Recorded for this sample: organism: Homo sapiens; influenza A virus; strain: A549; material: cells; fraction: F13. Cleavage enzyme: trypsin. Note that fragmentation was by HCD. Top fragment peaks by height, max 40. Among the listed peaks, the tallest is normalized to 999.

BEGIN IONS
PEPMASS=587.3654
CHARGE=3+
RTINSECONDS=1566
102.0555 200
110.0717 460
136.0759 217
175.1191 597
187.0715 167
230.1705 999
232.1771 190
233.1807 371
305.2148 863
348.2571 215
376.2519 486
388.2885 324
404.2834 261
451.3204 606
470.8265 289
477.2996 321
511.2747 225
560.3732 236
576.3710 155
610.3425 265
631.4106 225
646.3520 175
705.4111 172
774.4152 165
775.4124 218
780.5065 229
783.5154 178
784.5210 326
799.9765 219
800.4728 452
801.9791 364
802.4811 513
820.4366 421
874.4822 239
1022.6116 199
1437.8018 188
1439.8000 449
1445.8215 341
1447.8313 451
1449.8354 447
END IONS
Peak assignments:
- 102.0555: Imm-E
- 305.2148: tag ion
- 348.2571: a_1+
- 376.2519: b_1+
- 451.3204: y_1+
- 470.8265: y_3++
- 477.2996: b_2+
- 576.3710: b_3+
- 705.4111: b_4+
- 820.4366: b_5+
Best candidate: (+304.21)-ATVEN(+0.98)GK(+304.21)K(+304.21) (firm, 98%)
Precursor mass error: +4.7 ppm
Explained intensity: 28%
Bonds covered: 6 of 7
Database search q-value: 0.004
Species: Homo sapiens
Neutral mass: 1759.074 Da